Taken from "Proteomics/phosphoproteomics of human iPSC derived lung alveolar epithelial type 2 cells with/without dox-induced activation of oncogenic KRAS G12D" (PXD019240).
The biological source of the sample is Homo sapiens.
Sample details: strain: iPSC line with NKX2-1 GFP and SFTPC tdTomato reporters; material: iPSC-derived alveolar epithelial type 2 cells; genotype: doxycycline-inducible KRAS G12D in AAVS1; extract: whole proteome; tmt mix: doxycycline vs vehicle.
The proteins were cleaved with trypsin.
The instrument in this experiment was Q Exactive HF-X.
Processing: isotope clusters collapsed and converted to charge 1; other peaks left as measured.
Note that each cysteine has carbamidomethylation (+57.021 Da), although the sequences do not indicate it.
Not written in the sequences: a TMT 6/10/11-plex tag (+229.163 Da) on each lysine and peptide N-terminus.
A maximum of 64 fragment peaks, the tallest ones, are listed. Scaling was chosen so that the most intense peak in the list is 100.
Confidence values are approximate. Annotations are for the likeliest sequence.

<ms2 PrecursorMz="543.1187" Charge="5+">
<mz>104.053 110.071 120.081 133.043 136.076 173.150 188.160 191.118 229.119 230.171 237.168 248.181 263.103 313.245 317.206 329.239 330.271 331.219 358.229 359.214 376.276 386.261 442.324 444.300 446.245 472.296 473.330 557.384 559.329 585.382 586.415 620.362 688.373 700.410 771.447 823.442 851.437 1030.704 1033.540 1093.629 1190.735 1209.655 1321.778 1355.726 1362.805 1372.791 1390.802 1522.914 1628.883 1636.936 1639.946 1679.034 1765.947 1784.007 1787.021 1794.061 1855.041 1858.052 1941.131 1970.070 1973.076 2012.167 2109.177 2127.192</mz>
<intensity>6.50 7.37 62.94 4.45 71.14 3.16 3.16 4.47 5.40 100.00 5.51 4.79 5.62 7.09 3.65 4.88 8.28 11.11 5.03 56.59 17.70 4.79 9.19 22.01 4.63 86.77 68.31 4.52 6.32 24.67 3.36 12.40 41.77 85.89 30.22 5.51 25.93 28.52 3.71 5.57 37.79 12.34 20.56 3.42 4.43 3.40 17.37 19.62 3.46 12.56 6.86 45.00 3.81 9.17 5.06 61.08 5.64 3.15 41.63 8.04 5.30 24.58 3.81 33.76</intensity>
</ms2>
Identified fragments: y1 = 376.276 | y2 = 473.330 | y2(2+) = 237.168 | y3 = 586.415 | y5 = 1030.704 | y6 = 1190.735 | y7 = 1321.778 | y8 = 1679.034 | y9 = 1794.061 | y10 = 1941.131 | y11 = 2012.167 | y12 = 2127.192 | b1 = 359.214 | b2 = 472.296 | b3 = 585.382 | b4 = 700.410 | b5 = 771.447 | b7 = 1033.540 | b8 = 1390.802 | y12-H2O = 2109.177 | b8-H2O = 1372.791 | a1 = 331.219 | a2 = 444.300 | a3 = 557.384 | a8 = 1362.805 | internal LD = 229.119 | internal FD = 263.103 | internal FDK = 620.362 | imm(M) = 104.053 | imm(F) = 120.081 | imm(C(cam)) = 133.043 | whole tag = 230.171
Likeliest peptide: EILDAFDKMCSKLPK - very strong, 99%
PTMs: only the fixed ones | Explained intensity: 74% | Bond coverage: 13 of 14 | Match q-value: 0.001 | Protein: Prosaposin (PSAP, P07602) | Location: 337-351 | Precursor neutral mass: 2710.557 Da | Order not shown by the fragments: S11-K12